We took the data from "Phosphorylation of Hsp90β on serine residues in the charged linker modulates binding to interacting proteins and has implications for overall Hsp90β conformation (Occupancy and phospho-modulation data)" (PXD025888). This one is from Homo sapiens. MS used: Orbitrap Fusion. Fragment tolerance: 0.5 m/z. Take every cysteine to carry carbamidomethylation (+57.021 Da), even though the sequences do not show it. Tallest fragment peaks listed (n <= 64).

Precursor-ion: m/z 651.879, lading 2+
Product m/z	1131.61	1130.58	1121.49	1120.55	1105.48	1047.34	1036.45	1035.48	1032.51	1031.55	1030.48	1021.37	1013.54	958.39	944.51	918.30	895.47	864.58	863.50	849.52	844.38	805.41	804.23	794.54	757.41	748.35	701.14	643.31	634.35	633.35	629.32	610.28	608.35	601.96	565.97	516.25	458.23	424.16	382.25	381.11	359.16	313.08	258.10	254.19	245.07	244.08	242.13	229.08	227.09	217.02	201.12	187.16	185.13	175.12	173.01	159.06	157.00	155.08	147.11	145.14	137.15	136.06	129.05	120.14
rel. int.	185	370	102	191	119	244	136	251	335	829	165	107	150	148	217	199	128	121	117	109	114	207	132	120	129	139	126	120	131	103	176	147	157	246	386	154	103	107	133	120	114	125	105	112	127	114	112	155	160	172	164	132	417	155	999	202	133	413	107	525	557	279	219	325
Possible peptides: {"TAVSGIR(+10.01)PENLK(+8.01)": 0.99}
Monoisotopic mass: 1301.7422 Da; Share of listed intensity explained: 49%; Cleavages seen: 7 of 11; Taxon: Homo sapiens; Order taken from the database: T1-A2, G5-R7, P8-E9
Ions assigned:
173.01  b2
1031.55  y9
137.15  y1-H2O
145.14  a2
155.08  y1
565.97  y10++
1130.58  y10
1032.51  y9 isotope
1035.48  b10
944.51  y8
1120.55  a11
1131.61  y10 isotope
608.35  y5
516.25  y9++
1013.54  y9-H2O
1036.45  b10 isotope
382.25  y3
757.41  y6-NH3
244.08  a3
359.16  b4
254.19  b3-H2O